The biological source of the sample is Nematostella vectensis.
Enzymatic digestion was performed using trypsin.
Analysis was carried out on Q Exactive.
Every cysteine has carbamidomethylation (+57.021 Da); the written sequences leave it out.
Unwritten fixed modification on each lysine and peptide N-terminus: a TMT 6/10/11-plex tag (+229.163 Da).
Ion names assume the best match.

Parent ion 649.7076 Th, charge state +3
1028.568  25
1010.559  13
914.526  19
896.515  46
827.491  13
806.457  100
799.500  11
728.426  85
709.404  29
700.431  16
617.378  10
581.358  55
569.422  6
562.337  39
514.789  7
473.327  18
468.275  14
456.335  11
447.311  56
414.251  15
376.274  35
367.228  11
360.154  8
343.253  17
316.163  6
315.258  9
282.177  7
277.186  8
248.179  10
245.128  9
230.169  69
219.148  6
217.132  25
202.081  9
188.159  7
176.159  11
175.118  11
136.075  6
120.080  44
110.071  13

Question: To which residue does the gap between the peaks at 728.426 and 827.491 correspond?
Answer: The difference is 99.065, which corresponds to valine (V), residue mass 99.068.

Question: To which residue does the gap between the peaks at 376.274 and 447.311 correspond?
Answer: Delta = 71.037; match: alanine (A) (residue mass 71.037).

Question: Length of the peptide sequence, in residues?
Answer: Its length is 13 residues.

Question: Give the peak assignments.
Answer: 376.274 y1, 447.311 y2, 562.337 y3, 709.404 y4, 806.457 y5, 367.228 b1, 468.275 b2, 581.358 b3, 728.426 b4, 827.491 b5, 414.251 b5++, 914.526 b6, 1028.568 b7, 514.789 b7++, 282.177 b3-H2O++, 896.515 b6-H2O, 1010.559 b7-H2O, 700.431 a4, 799.500 a5, 202.081 internal-SN, 217.132 internal-PF-CO, 245.128 internal-PF, 360.154 internal-PFD, 110.071 H immonium, 120.080 F immonium, 230.169 tag ion

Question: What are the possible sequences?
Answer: HTLFVSNLPFDAK
Reliability: 99%

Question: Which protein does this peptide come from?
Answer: RRM domain-containing protein (NEMVEDRAFT_v1g189386, A7SFY3), residues 694 to 706; the same sequence is also encoded elsewhere (other genes: 1).